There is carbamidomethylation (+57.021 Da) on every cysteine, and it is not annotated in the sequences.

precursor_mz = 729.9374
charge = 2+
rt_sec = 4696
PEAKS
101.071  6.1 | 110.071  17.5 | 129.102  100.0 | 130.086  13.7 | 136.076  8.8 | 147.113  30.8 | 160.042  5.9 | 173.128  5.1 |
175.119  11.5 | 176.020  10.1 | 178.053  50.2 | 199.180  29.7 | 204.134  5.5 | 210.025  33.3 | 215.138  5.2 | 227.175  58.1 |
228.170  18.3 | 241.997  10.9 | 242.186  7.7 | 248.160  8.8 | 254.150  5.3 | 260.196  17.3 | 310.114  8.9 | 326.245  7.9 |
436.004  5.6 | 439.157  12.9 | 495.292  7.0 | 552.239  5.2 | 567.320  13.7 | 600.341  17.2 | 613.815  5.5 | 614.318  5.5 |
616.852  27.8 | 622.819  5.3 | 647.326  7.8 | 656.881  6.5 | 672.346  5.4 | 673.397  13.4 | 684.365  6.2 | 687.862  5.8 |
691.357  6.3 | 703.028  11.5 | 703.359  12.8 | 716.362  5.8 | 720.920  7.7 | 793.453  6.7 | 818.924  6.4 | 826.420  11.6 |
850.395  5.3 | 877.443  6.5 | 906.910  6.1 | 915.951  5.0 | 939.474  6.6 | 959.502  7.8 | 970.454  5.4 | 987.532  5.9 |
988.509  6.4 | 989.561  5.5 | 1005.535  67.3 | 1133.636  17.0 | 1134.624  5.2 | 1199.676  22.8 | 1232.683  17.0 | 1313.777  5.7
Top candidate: ILVKPDRTFEIK
Probability correct: 99%
Modified residues: none
Chemical formula: C68H115N17O18
Bond coverage: 7 of 11
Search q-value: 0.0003
Taxon: Homo sapiens
Measured neutral mass: 1457.860 Da
Fragment annotation: {"147.113": "y1", "260.196": "y2", "793.453": "y6", "1005.535": "y8", "1133.636": "y9", "567.320": "y9^2+", "1232.683": "y10", "616.852": "y10^2+", "673.397": "y11^2+", "227.175": "b2", "326.245": "b3", "1199.676": "b10", "600.341": "b10^2+", "656.881": "b11^2+", "129.102": "y1-18", "130.086": "y1-17", "242.186": "y2-18", "987.532": "y8-18", "988.509": "y8-17", "199.180": "a2", "228.170": "VK internal"}

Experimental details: Species in the dataset: Homo sapiens and Mus musculus. Protease used: trypsin. Mass spectrometer used: Q Exactive.